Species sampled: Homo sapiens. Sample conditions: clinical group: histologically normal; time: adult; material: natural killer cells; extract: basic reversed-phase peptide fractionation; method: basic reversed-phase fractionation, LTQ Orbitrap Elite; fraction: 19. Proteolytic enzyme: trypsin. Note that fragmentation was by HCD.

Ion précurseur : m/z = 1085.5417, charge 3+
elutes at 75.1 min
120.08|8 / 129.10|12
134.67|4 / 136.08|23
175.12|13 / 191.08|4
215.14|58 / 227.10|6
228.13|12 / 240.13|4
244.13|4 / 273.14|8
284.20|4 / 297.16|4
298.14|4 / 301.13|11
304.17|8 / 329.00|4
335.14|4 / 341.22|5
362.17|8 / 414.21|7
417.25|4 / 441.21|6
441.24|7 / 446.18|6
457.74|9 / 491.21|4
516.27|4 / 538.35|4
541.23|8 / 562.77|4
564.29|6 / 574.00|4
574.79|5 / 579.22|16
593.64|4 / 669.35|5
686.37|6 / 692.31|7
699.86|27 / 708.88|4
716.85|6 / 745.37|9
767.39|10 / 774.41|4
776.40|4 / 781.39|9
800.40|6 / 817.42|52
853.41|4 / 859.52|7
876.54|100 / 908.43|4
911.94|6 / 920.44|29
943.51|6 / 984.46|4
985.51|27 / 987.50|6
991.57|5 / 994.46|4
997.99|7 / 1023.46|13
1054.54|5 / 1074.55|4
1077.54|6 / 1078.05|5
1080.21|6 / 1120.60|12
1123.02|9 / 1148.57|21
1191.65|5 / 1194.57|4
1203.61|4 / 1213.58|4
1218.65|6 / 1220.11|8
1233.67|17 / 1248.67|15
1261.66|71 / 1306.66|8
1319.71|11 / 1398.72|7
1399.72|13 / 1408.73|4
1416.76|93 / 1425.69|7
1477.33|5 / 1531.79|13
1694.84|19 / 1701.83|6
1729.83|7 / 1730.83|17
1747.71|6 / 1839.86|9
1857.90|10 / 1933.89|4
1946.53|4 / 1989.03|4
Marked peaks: imm F (120.08), imm Y (136.08), y(1) (175.12), int PAGA (297.16), int YLH (414.21), y(4) (538.35), int PAGAED (541.23), int HYYD (579.22), y(14)(2+) (708.88), int PAYLHY (745.37), y(8)-NH3 (859.52), y(8) (876.54), y(9) (991.57), y(18)(2+) (997.99), y(11) (1191.65), y(22)(2+) (1220.11), y(12) (1248.67), y(13) (1319.71), y(14)-NH3 (1399.72), y(14) (1416.76), y(15) (1531.79), y(16) (1694.84), y(17) (1857.90)
Suggested sequence: (+42.01)-FILREDPAYLHYYDPAGAEDPLGAIHLR, probability 99%
PTMs: acetylation on the N-terminus
Intensity explained: 36%
Bond coverage: 13 of 27
From protein: Pleckstrin (PLEK, P08567)
Residues: 266-293